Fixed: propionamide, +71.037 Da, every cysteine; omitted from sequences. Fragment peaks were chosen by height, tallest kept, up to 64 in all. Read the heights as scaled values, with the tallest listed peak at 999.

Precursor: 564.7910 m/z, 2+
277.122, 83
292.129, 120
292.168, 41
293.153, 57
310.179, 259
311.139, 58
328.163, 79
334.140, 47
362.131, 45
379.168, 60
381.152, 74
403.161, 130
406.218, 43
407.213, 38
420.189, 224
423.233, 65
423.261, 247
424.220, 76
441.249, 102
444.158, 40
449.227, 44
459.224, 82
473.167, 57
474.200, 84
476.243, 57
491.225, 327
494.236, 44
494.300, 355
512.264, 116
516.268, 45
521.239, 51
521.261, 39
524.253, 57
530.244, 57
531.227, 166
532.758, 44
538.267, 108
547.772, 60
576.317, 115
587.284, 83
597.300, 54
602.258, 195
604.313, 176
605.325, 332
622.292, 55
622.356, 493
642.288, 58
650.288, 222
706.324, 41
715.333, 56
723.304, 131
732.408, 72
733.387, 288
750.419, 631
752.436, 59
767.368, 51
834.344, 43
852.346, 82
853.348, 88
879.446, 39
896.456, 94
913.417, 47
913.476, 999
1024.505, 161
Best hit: SQYQQAIYK, 99%
Modified residues: none | Formula: C51H77N13O16 | Precursor mass error: +5.6 ppm | Intensity explained: 59% | Bonds covered: 6 of 8 | Neutral mass: 1127.567 Da | Residues the ladder does not order: S1-Q2, Y8-K9
Annotated peaks:
y7 913.476
y6 750.419
y5 622.356
y4 494.300
y5-NH3 605.325
int(YQQA) 491.225
y6-NH3 733.387
y2 310.179
y3 423.261
int(QYQ) 420.189
y8-NH3 1024.505
int(QY) 292.129
int(QQAI) 441.249
y7-NH3 896.456
int(QQA) 328.163
b3 379.168
y2-NH3 293.153
b3-NH3 362.131
y2-H2O 292.168
b6 706.324

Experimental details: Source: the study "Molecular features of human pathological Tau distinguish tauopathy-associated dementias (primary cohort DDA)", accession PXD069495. Biological source: Homo sapiens. Experimental condition: material: cerebral cortex; clinical group: chronic traumatic encephalopathy; extract: sarkosyl-insoluble fraction. Enzyme used for proteolysis: trypsin. Spectrometer: timsTOF Pro.